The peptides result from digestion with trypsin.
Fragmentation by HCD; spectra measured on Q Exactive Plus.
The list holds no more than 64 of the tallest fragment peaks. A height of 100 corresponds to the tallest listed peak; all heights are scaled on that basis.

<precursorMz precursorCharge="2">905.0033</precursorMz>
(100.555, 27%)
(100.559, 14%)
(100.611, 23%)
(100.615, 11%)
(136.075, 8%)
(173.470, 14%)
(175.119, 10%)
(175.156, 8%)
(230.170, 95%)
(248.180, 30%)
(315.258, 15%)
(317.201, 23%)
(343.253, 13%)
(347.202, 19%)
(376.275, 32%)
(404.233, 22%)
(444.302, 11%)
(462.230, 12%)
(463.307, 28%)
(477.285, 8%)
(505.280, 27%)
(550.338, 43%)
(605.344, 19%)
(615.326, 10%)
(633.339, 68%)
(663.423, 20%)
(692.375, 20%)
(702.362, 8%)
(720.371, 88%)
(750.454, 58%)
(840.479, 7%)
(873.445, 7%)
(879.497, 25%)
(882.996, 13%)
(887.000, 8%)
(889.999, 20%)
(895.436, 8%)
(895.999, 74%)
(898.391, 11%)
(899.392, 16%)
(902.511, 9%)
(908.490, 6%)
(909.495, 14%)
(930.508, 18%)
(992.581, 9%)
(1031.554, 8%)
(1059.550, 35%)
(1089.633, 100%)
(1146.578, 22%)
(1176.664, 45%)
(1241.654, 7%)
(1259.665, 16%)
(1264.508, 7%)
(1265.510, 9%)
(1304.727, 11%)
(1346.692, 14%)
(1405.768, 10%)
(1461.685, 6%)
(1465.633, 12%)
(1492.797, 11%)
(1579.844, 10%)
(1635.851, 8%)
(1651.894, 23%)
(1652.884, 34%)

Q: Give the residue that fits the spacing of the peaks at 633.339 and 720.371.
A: Taking the difference yields 87.032, in agreement with serine (S), residue mass 87.032.

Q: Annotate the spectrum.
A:
376.275 y1
463.307 y2
550.338 y3
663.423 y4
750.454 y5
879.497 y6
992.581 y7
1089.633 y8
1176.664 y9
1304.727 y10
1405.768 y11
1492.797 y12
317.201 b1
404.233 b2
505.280 b3
633.339 b4
720.371 b5
930.508 b7
1059.550 b8
1146.578 b9
1259.665 b10
1346.692 b11
615.326 b4-18
702.362 b5-18
1241.654 b10-18
477.285 a3
605.344 a4
692.375 a5
902.511 a7
1031.554 a8
895.999 parent-18^2
230.170 tag ion

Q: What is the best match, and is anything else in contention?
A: (tmt)-SSTQSPLESLSSK(tmt)
Match probability: 0.99

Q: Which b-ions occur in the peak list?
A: b1, b2, b3, b4, b5, b7, b8, b9, b10 and b11.

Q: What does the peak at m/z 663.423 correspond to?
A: The ion at m/z 663.423 is y4, corresponding to the last 4 residues (LSSK), charge 1+.

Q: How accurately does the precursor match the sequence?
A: Error -0.7 ppm vs. calculated m/z 905.0039.